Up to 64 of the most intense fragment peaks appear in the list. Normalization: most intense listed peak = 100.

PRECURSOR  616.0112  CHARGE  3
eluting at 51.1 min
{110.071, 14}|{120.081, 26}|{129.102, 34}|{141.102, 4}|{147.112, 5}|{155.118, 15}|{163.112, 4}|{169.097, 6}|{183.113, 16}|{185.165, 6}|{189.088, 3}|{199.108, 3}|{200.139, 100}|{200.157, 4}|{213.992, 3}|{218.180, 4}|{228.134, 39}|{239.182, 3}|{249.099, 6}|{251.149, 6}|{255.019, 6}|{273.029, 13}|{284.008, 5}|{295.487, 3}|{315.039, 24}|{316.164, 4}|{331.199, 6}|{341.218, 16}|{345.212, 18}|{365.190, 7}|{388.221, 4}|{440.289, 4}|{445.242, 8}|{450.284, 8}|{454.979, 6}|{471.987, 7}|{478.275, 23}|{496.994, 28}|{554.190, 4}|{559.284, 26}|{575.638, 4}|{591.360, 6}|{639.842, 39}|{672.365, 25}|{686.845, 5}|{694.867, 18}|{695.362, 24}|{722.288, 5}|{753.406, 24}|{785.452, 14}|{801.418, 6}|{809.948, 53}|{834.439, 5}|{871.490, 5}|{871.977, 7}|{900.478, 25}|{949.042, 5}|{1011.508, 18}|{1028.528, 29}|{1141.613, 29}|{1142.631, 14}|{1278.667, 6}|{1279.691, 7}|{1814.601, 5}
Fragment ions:
147.112 y1
331.199 y3
388.221 y4
445.242 y5
559.284 y6
672.365 y7
785.452 y8
900.478 y9
1028.528 y10
1141.613 y11
1278.667 y12
639.842 y12++
753.406 y14++
809.948 y15++
228.134 b2
341.218 b3
440.289 b4
129.102 y1-H2O
1011.508 y10-NH3
694.867 y13-H2O++
695.362 y13-NH3++
200.139 a2
251.149 int(HI)
365.190 int(VQH)
478.275 int(IVQH)
110.071 immonium H
Proposed sequence: NLIVQHIQDILNGGPSK 0.99
Mass error: +0.5 ppm | Matched intensity: 66% | Bond coverage: 14 of 16 | Protein: Uridine-cytidine kinase 2 (UCK2, Q9BZX2) | Measured neutral mass: 1845.012 Da

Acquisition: Derived from Homo sapiens. Fragmentation by HCD.